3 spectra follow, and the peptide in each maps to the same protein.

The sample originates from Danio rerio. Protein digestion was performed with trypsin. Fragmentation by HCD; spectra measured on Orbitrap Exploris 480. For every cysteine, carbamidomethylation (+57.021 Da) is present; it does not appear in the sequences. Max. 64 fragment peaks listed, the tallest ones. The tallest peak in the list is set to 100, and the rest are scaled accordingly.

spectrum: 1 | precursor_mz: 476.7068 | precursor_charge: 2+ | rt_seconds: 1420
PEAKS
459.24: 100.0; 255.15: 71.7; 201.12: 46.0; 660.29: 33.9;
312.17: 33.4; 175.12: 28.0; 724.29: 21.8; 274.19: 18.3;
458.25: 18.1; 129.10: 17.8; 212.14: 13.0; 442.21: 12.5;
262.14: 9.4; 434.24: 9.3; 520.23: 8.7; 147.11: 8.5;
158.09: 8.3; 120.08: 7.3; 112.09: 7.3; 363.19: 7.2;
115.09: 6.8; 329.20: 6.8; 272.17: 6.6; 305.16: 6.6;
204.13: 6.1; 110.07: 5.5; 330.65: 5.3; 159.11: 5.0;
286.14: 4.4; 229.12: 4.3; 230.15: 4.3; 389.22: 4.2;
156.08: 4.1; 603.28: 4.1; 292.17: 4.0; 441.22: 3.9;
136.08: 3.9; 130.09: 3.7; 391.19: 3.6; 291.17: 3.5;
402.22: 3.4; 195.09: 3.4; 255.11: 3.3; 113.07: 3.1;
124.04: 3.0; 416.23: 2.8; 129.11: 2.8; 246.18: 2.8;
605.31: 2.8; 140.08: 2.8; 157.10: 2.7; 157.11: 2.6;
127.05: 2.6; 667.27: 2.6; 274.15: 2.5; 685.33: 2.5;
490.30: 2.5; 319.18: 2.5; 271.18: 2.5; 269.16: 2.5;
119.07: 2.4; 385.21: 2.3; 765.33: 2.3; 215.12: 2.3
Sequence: DLGM[Oxidation]EESR
Match probability: 99%
Lower-ranked matches: none
Fragment annotation:
a2	201.12
y6-CH4SO	660.29
y1	175.12
y6	724.29
y4	520.23
y1-NH3	158.09
Imm-R-NH3	112.09
b3	286.14
b2	229.12
y5-CH4SO	603.28
y3	391.19
Imm-R	129.11
y1-H2O	157.11
y5	667.27

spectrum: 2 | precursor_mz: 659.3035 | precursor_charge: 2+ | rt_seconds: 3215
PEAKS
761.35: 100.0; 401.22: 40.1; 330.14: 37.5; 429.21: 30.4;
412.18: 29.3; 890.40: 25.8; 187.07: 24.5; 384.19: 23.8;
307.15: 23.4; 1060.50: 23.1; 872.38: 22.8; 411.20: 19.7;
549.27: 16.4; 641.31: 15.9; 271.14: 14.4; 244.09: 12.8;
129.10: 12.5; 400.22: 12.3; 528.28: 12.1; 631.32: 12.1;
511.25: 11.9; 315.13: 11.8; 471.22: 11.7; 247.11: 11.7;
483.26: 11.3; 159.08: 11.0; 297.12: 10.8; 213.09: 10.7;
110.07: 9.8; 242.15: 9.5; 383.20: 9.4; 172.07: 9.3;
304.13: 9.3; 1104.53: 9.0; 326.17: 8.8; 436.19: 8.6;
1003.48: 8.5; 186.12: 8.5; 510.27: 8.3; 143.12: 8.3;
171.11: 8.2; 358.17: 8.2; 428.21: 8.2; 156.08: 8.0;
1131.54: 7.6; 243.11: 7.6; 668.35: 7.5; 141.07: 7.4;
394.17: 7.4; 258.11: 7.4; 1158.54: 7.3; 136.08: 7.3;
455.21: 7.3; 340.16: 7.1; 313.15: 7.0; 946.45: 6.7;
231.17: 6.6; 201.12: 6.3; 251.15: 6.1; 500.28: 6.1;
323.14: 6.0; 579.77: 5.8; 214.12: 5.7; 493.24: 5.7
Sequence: ADAGLEPDLECK
Match probability: 99%
Lower-ranked matches: none
Fragment annotation:
y6	761.35
y7	890.40
b2	187.07
y2	307.15
y9	1060.50
y7-H2O	872.38
y4	549.27
int. DAG	244.09
y1-H2O	129.10
b4	315.13
a2	159.08
b4-H2O	297.12
int. AGL	242.15
int. PDL	326.17
y3	436.19
y8	1003.48
b5	428.21
y10	1131.54
b3	258.11
int. LEPD	455.21
y8-H2O²⁺	493.24

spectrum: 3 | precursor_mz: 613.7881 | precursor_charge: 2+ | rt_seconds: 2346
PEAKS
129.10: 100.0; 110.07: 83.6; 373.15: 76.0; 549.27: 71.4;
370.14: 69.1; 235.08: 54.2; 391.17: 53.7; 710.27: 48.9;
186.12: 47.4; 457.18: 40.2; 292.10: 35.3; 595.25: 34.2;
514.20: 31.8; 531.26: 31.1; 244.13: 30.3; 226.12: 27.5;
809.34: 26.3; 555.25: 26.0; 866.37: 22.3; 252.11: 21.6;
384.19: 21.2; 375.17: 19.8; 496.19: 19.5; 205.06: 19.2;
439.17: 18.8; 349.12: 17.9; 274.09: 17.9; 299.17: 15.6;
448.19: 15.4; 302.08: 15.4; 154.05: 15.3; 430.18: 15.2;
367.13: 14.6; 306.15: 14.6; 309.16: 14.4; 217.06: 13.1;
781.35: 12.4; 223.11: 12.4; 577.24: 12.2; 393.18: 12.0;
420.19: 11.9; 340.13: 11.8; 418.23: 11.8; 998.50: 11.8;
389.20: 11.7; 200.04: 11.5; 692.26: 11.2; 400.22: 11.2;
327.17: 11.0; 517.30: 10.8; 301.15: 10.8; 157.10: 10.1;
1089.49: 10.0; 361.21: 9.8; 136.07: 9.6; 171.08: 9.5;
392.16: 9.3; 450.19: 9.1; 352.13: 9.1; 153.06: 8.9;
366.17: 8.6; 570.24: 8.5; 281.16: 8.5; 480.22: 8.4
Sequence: HNDLDDVGKDV
Match probability: 99%
Lower-ranked matches: none
Fragment annotation:
Imm-H	110.07
b6	710.27
b5	595.25
b7	809.34
b10²⁺	555.25
b8	866.37
b2	252.11
b3-H2O	349.12
b3	367.13
b5-H2O	577.24
y4	418.23
b6-H2O	692.26
y4-H2O	400.22
y5	517.30
int. GKD	301.15
y10	1089.49
y3	361.21
b4	480.22

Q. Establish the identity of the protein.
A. Alanine--tRNA ligase (aars1, Q1LVL3).

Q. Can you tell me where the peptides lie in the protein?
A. HNDLDDVGKDV (107-117), ADAGLEPDLECK (167-178), DLGMEESR (183-190).

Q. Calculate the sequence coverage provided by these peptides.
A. Residues covered: 31; residues in the protein: 991; coverage: 3%.